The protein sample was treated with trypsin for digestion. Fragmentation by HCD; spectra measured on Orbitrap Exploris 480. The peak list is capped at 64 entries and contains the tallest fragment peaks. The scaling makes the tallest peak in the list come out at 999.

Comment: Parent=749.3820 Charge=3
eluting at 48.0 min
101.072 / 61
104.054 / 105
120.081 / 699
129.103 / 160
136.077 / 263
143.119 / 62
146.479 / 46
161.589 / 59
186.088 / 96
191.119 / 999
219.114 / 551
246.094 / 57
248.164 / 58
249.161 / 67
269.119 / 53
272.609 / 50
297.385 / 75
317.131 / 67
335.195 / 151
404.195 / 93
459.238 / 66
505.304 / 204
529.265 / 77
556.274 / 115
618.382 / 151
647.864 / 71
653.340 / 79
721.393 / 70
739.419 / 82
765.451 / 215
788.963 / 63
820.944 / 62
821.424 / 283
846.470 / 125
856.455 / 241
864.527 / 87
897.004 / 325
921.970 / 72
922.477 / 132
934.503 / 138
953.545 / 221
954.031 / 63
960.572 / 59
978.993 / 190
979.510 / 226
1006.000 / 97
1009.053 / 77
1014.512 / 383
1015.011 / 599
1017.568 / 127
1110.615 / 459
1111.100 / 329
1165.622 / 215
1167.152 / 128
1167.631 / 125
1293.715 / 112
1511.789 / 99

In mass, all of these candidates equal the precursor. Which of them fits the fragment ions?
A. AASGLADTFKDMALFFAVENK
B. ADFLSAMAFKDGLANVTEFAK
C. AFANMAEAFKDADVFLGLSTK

C, which is AFANMAEAFKDADVFLGLSTK.

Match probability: 0.99
What each peak is: y2 (248.164) | y3 (335.195) | y5 (505.304) | y6 (618.382) | y7 (765.451) | y8 (864.527) | y11 (1165.622) | y12 (1293.715) | y14 (1511.789) | y15++ (820.944) | y16++ (856.455) | y17++ (921.970) | y18++ (978.993) | y19++ (1014.512) | b2 (219.114) | b4 (404.195) | y1-H2O (129.103) | y19-NH3++ (1006.000) | a2 (191.119) | AN internal (186.088) | NM internal (246.094) | ANM internal (317.131) | Imm-M (104.054) | Imm-F (120.081) | y17++ iso1 (922.477) | y19++ iso1 (1015.011)